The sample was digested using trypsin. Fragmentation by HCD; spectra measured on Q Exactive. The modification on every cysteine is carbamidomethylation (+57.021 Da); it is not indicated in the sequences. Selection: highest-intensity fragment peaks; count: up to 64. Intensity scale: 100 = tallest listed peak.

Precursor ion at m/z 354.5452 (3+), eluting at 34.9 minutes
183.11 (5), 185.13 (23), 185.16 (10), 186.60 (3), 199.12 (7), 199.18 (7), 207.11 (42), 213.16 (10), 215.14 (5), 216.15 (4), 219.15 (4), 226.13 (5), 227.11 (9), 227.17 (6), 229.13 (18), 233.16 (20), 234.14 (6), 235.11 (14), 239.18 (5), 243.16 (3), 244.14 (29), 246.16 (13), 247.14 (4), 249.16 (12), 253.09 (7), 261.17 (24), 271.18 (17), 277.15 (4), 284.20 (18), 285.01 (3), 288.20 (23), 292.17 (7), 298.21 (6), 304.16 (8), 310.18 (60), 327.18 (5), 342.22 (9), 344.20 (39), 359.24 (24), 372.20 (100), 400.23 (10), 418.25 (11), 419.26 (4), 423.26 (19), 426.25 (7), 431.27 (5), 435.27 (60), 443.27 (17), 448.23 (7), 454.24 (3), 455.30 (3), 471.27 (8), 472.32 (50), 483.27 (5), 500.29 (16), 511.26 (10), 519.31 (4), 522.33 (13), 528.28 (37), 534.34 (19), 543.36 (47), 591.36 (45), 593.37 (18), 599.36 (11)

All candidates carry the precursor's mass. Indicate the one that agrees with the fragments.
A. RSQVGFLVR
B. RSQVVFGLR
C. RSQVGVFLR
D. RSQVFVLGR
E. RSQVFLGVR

C, RSQVGVFLR.

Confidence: firm, 99%
Ion assignments:
288.20  y2
435.27  y3
534.34  y4
591.36  y5
244.14  b2
372.20  b3
186.60  b3 2+
471.27  b4
528.28  b5
271.18  y2-NH3
418.25  y3-NH3
226.13  b2-H2O
227.11  b2-NH3
454.24  b4-NH3
511.26  b5-NH3
216.15  a2
344.20  a3
443.27  a4
500.29  a5
304.16  internal GVF